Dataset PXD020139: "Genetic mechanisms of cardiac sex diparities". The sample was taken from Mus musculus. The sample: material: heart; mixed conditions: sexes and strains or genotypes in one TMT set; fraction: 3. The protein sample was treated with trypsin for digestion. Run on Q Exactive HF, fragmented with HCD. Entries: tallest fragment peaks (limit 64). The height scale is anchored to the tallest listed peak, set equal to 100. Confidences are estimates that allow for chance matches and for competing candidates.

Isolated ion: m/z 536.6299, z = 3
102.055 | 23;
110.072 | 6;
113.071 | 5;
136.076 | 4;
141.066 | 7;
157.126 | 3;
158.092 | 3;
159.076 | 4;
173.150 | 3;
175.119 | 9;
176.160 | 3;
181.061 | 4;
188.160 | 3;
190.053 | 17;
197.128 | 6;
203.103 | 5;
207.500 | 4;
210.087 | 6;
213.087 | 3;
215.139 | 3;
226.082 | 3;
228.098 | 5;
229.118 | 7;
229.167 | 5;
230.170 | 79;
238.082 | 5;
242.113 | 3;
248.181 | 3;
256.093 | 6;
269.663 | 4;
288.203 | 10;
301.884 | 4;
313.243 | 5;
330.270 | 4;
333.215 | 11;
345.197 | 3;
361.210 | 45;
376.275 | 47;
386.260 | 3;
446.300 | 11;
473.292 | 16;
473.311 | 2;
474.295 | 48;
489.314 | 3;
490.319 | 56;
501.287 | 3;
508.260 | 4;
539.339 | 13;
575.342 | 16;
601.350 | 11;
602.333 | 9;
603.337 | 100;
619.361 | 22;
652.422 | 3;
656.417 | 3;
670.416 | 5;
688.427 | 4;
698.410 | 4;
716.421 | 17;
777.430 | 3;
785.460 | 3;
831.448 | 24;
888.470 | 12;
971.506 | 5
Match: [+229.1629]-MIELDGTENK[+229.1629]
Match confidence: 0.80
Other contenders: [+229.1629]-MLELDGTENK[+229.1629] (0.15)
Leucine and isoleucine cannot be told apart here.
Fragment matches (best match): 376.275 is y(1), 490.319 is y(2), 619.361 is y(3), 777.430 is y(5), 361.210 is b(1), 474.295 is b(2), 603.337 is b(3), 716.421 is b(4), 831.448 is b(5), 888.470 is b(6), 473.292 is y(2)-NH3, 601.350 is y(3)-H2O, 602.333 is y(3)-NH3, 698.410 is b(4)-H2O, 971.506 is b(7)-H2O, 333.215 is a(1), 446.300 is a(2), 575.342 is a(3), 688.427 is a(4), 141.066 is internal-GT-H2O, 159.076 is internal-GT, 229.118 is internal-LD, 102.055 is E immonium, 230.170 is intact tag